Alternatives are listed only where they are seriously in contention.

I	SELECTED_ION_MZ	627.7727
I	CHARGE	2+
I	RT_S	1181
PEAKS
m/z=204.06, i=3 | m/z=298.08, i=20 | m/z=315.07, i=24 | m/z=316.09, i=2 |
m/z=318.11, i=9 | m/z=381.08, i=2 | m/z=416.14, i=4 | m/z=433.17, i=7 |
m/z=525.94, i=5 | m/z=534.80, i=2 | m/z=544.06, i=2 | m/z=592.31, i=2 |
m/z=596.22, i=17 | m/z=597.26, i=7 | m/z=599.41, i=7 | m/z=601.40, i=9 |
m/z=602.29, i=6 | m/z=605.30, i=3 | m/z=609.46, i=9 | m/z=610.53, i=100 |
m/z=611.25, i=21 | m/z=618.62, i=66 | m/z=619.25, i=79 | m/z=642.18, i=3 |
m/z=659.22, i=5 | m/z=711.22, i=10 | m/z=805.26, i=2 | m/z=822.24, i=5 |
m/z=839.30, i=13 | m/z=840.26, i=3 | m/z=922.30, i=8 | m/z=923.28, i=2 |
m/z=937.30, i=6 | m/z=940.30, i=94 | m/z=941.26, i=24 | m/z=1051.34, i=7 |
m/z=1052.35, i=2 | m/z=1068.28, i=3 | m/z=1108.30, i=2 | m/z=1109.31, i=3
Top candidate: WQTQDYDGNK
Probability correct: 0.99
Mass error: -0.3 ppm
Intensity explained: 59%
Backbone bonds with an ion: 8 of 9
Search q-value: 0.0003
Precursor neutral mass: 1253.531 Da
Stretches of unproven order: G8-N9
Identified fragments: y3 +GNK 318.11, y4 +D 433.17, y5 +Y 596.22, y6 +D 711.22, y7 +Q 839.30, y8 +T 940.30, y9 +Q 1068.28, y9^2+ 534.80, b2 +WQ 315.07, b4 +TQ 544.06, b5 +D 659.22, b7 +YD 937.30, b9 +GN 1108.30, y8-H2O 922.30, y9-NH3 1051.34, b2-NH3 298.08, b5-NH3 642.18, b6-NH3 805.26, precursor-H2O^2+ 619.25, y5 M+1 597.26, y7 M+1 840.26, y8 M+1 941.26, y9-NH3 M+1 1052.35

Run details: Experimental condition: run type: standard; material: synthetic tryptic peptide pool. Fragment spectra were generated by CID and measured on Orbitrap Fusion ETD. Fragment masses are of low resolution, good to about 0.5 m/z. No biological sample was used; the peptides were synthesised.